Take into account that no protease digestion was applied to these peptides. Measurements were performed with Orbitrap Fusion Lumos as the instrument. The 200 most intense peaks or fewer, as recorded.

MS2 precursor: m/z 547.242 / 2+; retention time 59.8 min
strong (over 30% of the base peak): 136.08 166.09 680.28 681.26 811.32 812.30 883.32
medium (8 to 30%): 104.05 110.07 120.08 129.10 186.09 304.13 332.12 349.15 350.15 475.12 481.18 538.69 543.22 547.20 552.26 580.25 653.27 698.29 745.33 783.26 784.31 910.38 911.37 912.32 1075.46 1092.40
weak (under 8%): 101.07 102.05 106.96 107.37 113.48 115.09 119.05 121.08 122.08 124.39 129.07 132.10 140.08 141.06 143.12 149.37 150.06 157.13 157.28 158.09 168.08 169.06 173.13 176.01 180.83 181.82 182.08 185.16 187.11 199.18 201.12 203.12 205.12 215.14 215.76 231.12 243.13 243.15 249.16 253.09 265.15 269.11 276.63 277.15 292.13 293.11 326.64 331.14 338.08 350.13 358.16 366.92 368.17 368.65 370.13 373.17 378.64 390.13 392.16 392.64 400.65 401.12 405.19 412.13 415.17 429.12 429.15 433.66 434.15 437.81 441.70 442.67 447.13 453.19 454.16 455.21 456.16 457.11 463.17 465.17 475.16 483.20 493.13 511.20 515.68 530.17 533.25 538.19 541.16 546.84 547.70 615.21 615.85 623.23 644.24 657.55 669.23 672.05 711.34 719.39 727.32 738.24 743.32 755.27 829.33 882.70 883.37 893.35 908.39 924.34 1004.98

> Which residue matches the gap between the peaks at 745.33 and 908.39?
The gap amounts to 163.06; the matching residue is tyrosine (Y) at residue mass 163.06.

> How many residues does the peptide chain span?
It contains 9 residues.

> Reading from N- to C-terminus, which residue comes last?
F = phenylalanine.

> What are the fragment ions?
y1 166.09 | y2 265.15 | y4 533.25 | y6 745.33 | y6 2+ 373.17 | y7 908.39 | b2 186.09 | b3 349.15 | b6 698.29 | b7 829.33 | b7 2+ 415.17 | y6-H2O 727.32 | b2-H2O 168.08 | b2-NH3 169.06 | b3-H2O 331.14 | b3-NH3 332.12 | b5-H2O 543.22 | b6-H2O 680.28 | b6-NH3 681.26 | b7-H2O 811.32 | b7-NH3 812.30 | b8-H2O 910.38 | b8-NH3 911.37 | a1 101.07 | a2 158.09 | int(MV-CO) 203.12 | int(MV) 231.12 | int(DH) 253.09 | int(HM) 269.11 | int(PDH) 350.15 | int(HMV) 368.17 | int(PDHM) 481.18 | int(DHMV) 483.20 | int(PDHMV) 580.25 | imm M 104.05 | imm H 110.07 | imm F 120.08 | imm Y 136.08 | imm F isotope 121.08

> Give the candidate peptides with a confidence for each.
#1 QGYPDHMVF (confidence 99%)